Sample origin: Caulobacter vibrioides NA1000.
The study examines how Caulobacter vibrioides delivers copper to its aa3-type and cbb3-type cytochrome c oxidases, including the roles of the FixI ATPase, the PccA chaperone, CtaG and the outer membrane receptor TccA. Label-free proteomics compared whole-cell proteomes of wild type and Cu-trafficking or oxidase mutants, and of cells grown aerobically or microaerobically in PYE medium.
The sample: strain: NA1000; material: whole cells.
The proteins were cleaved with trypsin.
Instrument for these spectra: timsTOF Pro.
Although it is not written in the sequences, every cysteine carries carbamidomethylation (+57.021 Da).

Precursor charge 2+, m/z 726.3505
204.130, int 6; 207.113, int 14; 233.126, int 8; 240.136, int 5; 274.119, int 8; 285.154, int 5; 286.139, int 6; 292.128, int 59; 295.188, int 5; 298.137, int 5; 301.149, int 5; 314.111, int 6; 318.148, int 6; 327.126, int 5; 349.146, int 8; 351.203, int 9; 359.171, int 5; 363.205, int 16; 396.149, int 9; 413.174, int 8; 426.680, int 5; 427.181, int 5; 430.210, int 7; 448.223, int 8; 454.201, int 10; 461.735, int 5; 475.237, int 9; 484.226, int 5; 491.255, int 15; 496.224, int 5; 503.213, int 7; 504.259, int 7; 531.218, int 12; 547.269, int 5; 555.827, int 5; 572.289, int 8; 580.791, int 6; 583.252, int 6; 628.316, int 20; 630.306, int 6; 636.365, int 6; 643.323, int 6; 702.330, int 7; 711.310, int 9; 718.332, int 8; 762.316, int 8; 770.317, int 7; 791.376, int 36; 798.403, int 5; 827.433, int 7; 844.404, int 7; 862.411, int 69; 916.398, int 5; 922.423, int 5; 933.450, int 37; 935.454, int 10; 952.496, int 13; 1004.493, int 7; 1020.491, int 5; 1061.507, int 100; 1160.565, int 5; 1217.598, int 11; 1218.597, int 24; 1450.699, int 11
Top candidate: SFGVGAAAYNYFGK, probability 99%
Modified residues: none
Calculated mass: 1450.6881 Da
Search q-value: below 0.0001
From protein: Penicillin-binding protein 1A (pbpY, A0A0H3C958)
Position in protein: 182-195
Neutral mass: 1450.686 Da
Stretches of unproven order: S1-F2, N10-Y11, F12-K14
Peak labels:
351.203 y3
628.316 y5
791.376 y6
862.411 y7
933.450 y8
1004.493 y9
1061.507 y10
1160.565 y11
580.791 y11^2
1217.598 y12
292.128 b3
448.223 b5
274.119 b3-H2O
430.210 b5-H2O
572.289 b7-H2O
643.323 b8-H2O
207.113 a2
285.154 int GVGA